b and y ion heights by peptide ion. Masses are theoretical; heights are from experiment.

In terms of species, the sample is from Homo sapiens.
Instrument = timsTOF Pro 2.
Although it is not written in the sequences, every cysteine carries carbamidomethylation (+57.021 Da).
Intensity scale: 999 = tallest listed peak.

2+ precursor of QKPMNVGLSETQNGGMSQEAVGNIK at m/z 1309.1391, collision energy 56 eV
431.261 615 y_4
485.254 384 b_4
599.297 412 b_5
730.409 615 y_7
755.387 818 b_7
858.468 314 y_8
868.471 999 b_8
1432.685 517 y_14

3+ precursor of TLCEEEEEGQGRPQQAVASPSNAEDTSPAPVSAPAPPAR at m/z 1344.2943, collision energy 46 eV
440.262 481 y_4
608.352 690 y_6
679.389 446 y_7
962.542 625 y_10
966.477 999 y_20²⁺
1009.993 834 y_21²⁺
1130.632 417 y_12
1407.610 647 b_26²⁺
1535.171 460 b_29²⁺

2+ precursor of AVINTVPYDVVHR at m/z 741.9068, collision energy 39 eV
411.246 400 y_3
499.287 175 b_5
510.315 409 y_4
598.356 231 b_6
788.405 28 y_6
885.458 999 y_7
984.526 184 y_8
1085.574 287 y_9
1199.617 162 y_10

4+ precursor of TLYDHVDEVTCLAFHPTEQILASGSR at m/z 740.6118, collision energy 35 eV
319.172 122 y_3
378.202 194 b_3
406.204 430 y_4
477.242 435 y_5
487.217 201 b_8²⁺
493.229 171 b_4
579.809 138 y_11²⁺
587.275 351 b_10²⁺
590.326 999 y_6
630.288 124 b_5
648.339 154 y_12²⁺
667.290 265 b_11²⁺
703.410 210 y_7
721.873 217 y_13²⁺
729.357 196 b_6
757.392 141 y_14²⁺
759.351 176 b_13²⁺
813.934 17 y_15²⁺
831.468 44 y_8
844.384 154 b_7
893.949 155 y_16²⁺
901.414 141 b_15²⁺
944.473 482 y_17²⁺
960.511 141 y_9
973.426 461 b_8
994.007 189 y_18²⁺
1061.559 84 y_10
1064.986 267 b_18²⁺
1072.495 281 b_9
1116.042 166 y_20²⁺
1129.015 332 b_19²⁺
1158.611 87 y_11
1173.542 84 b_10
1185.557 182 b_20²⁺
1295.670 105 y_12
1333.573 140 b_11

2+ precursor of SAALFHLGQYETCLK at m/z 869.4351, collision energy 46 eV
343.198 852 b_4
420.228 999 y_3
490.266 704 b_5
521.275 515 y_4
627.325 804 b_6
740.409 500 b_7
797.430 473 b_8
813.381 421 y_6
998.461 210 y_8
1111.545 447 y_9
1217.595 415 b_11

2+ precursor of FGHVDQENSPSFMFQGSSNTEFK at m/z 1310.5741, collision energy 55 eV
342.156 999 b_3
423.224 754 y_3
441.224 923 b_4
725.346 169 y_6
812.378 728 y_7
813.353 457 b_7
997.458 719 y_9
1014.428 593 b_9

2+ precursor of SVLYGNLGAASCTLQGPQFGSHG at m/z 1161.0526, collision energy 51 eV
300.192 848 b_3
357.152 999 y_4
504.220 856 y_5
634.320 714 b_6
729.331 437 y_7
747.404 504 b_7
786.353 974 y_8
804.425 420 b_8
875.462 462 b_9
914.411 495 y_9
946.499 621 b_10
1128.543 453 y_11
1288.574 445 y_12
1375.606 445 y_13
1407.694 369 b_14
1446.643 336 y_14
1517.680 420 y_15
1574.702 798 y_16

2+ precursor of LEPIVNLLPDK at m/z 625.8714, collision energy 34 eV
340.187 604 b_3
359.193 935 y_3
472.277 942 y_4
552.339 427 b_5
585.361 411 y_5
666.382 999 b_6
699.404 532 y_6
798.472 604 y_7
911.556 370 y_8
1008.609 765 y_9

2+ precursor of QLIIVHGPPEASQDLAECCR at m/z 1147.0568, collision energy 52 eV
355.234 999 b_3
495.180 957 y_3
567.386 326 b_5
704.445 957 b_6
761.467 957 b_7
808.344 831 y_6
1138.462 463 y_9
1155.652 242 b_11
1435.594 358 y_12
1485.770 852 b_14
1589.668 883 y_14

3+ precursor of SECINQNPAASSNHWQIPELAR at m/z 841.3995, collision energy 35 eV
377.113 389 b_3
585.336 244 y_5
732.298 999 b_6
754.884 470 y_13²⁺
826.478 411 y_7
846.341 353 b_7
895.950 452 y_16²⁺
1017.001 344 y_18²⁺
1073.543 357 y_19²⁺

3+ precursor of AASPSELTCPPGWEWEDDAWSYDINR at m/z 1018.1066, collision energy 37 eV
414.198 212 b_5
477.227 925 y_7²⁺
517.273 700 y_4
543.241 515 b_6
570.259 225 y_9²⁺
656.325 420 b_7
680.336 432 y_5
757.373 700 b_8
767.368 523 y_6
785.334 999 y_12²⁺
849.855 454 y_13²⁺
917.403 891 b_9
953.448 761 y_7
1014.456 264 b_10
1024.485 121 y_8
1068.458 614 y_17²⁺
1139.512 294 y_9
1148.474 584 y_18²⁺
1168.530 294 b_12
1198.997 208 y_19²⁺
1254.539 424 y_10
1255.540 337 y_20²⁺
1354.610 87 b_13

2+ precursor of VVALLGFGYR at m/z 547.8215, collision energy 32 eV
270.181 638 b_3
383.265 595 b_4
395.204 999 y_3
542.272 496 y_4
599.294 638 y_5
712.378 957 y_6
825.462 503 y_7
896.499 645 y_8
995.567 453 y_9

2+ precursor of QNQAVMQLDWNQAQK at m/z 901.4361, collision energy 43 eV
371.167 686 b_3
442.204 907 b_4
474.267 343 y_4
541.273 770 b_5
672.313 412 b_6
774.389 961 y_6
800.372 732 b_7
889.416 640 y_7
913.456 503 b_8
1002.500 374 y_8
1130.559 465 y_9
1261.599 999 y_10
1360.668 541 y_11

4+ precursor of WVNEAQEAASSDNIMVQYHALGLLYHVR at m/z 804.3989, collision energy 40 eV
411.246 491 y_3
529.241 609 b_4
574.310 999 y_4
600.278 473 b_5
687.394 668 y_5
728.336 355 b_6
784.938 514 y_13²⁺
800.478 461 y_6
850.459 349 y_14²⁺
857.379 384 b_7
857.499 520 y_7
907.001 426 y_15²⁺
928.416 426 b_8
964.022 615 y_16²⁺
970.583 372 y_8
999.453 520 b_9
1021.536 550 y_17²⁺
1041.620 160 y_9
1065.052 739 y_18²⁺
1087.484 171 b_19²⁺
1178.679 674 y_10
1244.126 668 y_22²⁺
1288.544 461 b_12
1469.801 343 y_12